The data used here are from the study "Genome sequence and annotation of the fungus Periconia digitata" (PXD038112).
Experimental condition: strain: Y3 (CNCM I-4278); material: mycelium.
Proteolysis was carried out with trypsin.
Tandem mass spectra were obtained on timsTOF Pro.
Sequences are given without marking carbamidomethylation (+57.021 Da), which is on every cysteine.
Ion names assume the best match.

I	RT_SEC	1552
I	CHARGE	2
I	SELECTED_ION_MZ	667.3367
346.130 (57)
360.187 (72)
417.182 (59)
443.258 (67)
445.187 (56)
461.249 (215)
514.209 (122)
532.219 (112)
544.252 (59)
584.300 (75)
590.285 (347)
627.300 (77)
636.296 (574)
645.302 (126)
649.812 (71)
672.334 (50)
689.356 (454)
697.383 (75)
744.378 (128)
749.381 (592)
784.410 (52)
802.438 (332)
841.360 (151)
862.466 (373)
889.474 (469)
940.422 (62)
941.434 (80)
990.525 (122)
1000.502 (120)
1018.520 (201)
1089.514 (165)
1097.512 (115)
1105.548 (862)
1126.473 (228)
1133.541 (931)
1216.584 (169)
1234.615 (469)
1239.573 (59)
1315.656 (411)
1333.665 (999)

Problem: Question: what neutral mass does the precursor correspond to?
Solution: 1332.659 Da, found by subtracting 1.00728 from the m/z and multiplying the difference by 2.

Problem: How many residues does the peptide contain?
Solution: Length: 11 residues.

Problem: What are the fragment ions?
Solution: 445.187: b4; 461.249: y3; 514.209: b5-H2O; 532.219: b5; 590.285: y4; 627.300: b6-H2O; 645.302: b6; 672.334: y5-NH3; 689.356: y5; 744.378: b7; 802.438: y6; 889.474: y7; 1000.502: y8-H2O; 1018.520: y8; 1133.541: y9; 1216.584: y10-H2O; 1234.615: y10

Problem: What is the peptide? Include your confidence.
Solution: VTDESLVEWQK - 99%
Probably co-isolated: VQDQLLSICEK (2+), giving 584.300: b5; 636.296: y5; 697.383: b6; 749.381: y6; 784.410: b7; 862.466: y7; 990.525: y8; 1105.548: y9